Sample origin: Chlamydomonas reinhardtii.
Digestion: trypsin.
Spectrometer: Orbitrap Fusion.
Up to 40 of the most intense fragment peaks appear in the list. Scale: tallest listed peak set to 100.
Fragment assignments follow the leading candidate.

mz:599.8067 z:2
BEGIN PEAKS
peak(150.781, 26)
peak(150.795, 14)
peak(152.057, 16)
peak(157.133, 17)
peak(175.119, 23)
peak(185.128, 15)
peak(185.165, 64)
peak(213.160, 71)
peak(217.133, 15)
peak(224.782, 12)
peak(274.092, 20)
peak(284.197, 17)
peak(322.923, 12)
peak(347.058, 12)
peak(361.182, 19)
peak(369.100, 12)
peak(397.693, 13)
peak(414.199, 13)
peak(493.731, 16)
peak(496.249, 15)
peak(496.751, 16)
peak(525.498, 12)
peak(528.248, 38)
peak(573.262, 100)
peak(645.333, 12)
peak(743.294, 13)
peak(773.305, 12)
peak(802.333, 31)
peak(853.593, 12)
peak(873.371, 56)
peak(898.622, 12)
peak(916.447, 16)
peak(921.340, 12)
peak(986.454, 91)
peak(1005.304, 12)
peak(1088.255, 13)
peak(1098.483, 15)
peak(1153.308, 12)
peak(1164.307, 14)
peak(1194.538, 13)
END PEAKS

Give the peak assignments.
y1+ (175.119), y3+ (361.182), y5+ (573.262), y7+ (802.333), y8+ (873.371), y9+ (986.454), y9++ (493.731), b2+ (213.160), a2+ (185.165), int(LA-CO) (157.133), int(LA) (185.128), int(VLA) (284.197), int(LAND) (414.199)

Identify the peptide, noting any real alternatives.
1) LVLANDPDADR, probability 0.99